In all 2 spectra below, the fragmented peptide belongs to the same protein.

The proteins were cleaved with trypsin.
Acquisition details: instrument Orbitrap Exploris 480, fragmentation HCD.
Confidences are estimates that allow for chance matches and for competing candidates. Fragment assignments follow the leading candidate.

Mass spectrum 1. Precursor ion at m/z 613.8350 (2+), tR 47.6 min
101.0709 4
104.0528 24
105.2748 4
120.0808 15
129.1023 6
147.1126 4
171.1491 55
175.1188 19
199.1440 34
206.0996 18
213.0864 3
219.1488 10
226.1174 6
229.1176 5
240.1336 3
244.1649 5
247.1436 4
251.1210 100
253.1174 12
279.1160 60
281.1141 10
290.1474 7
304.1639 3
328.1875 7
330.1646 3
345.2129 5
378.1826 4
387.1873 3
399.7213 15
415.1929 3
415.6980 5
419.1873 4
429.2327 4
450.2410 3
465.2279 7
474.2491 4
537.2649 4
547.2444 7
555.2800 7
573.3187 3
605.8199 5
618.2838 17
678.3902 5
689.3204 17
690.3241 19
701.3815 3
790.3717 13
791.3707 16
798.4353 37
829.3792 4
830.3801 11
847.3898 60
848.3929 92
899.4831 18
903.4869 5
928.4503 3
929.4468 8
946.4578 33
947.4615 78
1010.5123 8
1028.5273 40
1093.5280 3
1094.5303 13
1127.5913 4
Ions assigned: 147.1126 y1 +K; 244.1649 y2 +P; 345.2129 y3 +T; 573.3187 y5 +VE; 701.3815 y6 +Q; 798.4353 y7 +P; 399.7213 y7^2; 899.4831 y8 +T; 450.2410 y8^2; 1028.5273 y9 +E; 1127.5913 y10 +V; 199.1440 b2 +VV; 328.1875 b3 +E; 429.2327 b4 +T; 129.1023 y1-H2O; 1010.5123 y9-H2O; 171.1491 a2; 330.1646 VET internal; 555.2800 PQVET internal; 101.0709 immonium Q
What it could be: {"VVETPQVETPK": 0.99}
Probably mixed in: MFVGTAAQEDR, 2+, precursor 612.79. Ions: 175.1188 y1; 279.1160 b2; 290.1474 y2; 378.1826 b3; 419.1873 y3; 547.2444 y4; 618.2838 y5; 689.3204 y6; 790.3717 y7; 847.3898 y8; 946.4578 y9; 1093.5280 y10

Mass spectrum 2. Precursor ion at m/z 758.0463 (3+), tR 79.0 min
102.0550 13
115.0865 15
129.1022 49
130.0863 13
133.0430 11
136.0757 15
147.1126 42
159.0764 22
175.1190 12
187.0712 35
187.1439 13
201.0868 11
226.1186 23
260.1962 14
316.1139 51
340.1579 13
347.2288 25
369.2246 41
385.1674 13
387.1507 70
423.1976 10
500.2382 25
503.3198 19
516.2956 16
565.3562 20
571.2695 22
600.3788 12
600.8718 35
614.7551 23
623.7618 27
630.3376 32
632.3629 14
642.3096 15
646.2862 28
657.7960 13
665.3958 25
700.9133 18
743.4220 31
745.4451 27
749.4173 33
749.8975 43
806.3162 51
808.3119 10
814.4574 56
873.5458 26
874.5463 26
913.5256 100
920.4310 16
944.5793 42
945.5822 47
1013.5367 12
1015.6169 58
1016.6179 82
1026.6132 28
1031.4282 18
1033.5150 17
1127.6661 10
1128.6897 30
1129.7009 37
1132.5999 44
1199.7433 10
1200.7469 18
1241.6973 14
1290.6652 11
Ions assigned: 175.1190 y1 +R; 369.2246 y3 +PP; 516.2956 y4 +F; 630.3376 y5 +N; 743.4220 y6 +L; 814.4574 y7 +A; 913.5256 y8 +V; 1026.6132 y9 +I; 1127.6661 y10 +T; 1241.6973 y11 +N; 646.2862 b5; 806.3162 b6 +C[+57.0215]; 1031.4282 b8 +PQ; 623.7618 b10^2 +NT; 614.7551 b10-H2O^2; 102.0550 immonium E; 133.0430 immonium C(cam)
What it could be: {"KC[+57.0215]EEVC[+57.0215]PQNTIVALNFPPR": 0.99}
Probably mixed in: DAEALAAKLEGVSLK, 2+, precursor 757.92. Ions: 147.1126 y1; 187.0712 b2; 260.1962 y2; 316.1139 b3; 347.2288 y3; 387.1507 b4; 500.2382 b5; 503.3198 y5; 571.2695 b6; 632.3629 y6; 642.3096 b7; 745.4451 y7; 873.5458 y8; 944.5793 y9; 1015.6169 y10; 1199.7433 y12

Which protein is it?
Ion-translocating oxidoreductase complex subunit B (rnfB, A0A6N2SIC3, Bacteroides intestinalis).

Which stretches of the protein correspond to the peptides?
KCEEVCPQNTIVALNFPPR (255-273), VVETPQVETPK (311-321).

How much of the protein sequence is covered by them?
Residue count: 30 covered of 324 total (9%).